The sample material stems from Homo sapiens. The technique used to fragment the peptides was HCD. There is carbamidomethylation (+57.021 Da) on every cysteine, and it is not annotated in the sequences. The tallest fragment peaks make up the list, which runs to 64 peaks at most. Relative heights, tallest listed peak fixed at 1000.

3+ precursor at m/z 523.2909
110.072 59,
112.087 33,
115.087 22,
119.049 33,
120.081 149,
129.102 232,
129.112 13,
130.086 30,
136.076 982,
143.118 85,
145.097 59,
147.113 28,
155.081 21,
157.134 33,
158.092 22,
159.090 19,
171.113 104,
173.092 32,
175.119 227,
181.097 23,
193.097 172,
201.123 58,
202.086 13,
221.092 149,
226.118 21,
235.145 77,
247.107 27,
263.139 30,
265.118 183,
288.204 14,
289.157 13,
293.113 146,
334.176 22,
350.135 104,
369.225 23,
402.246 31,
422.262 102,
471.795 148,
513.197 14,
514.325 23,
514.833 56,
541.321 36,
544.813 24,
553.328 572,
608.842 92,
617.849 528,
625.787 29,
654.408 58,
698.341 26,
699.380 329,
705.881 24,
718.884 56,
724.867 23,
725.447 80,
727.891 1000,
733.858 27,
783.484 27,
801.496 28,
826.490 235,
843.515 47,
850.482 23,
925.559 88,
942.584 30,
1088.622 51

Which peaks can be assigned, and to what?
727.891	y12^2+
136.076	imm Y
553.328	y9^2+
617.849	y10^2+
699.380	y11^2+
826.490	y7-NH3
175.119	y1
265.118	internal YE-CO
193.097	internal GY-CO
221.092	internal GY
471.795	y8^2+
293.113	internal YE
171.113	b2
350.135	internal GYE
422.262	y7^2+
608.842	y10-H2O^2+
925.559	y8-NH3
143.118	a2
725.447	y6-NH3
235.145	internal YV-CO
145.097	internal TA-CO
201.123	internal VT
654.408	y5-NH3
718.884	y12-H2O^2+
1088.622	y9-NH3
843.515	y7
541.321	y4-NH3
112.087	imm R-NH3
173.092	internal TA
402.246	y3
942.584	y8
263.139	internal YV
544.813	y9-NH3^2+
334.176	b3
158.092	y1-NH3
155.081	internal TA-H2O
513.197	internal GYEY
288.204	y2
129.112	imm R

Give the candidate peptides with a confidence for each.
LGYEYVTAIRNLR
Posterior probability: 99%

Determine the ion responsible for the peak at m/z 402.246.
What appears at m/z 402.246 is y3, namely the last 3 residues (NLR), charge 1+.

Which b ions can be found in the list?
b2 and b3.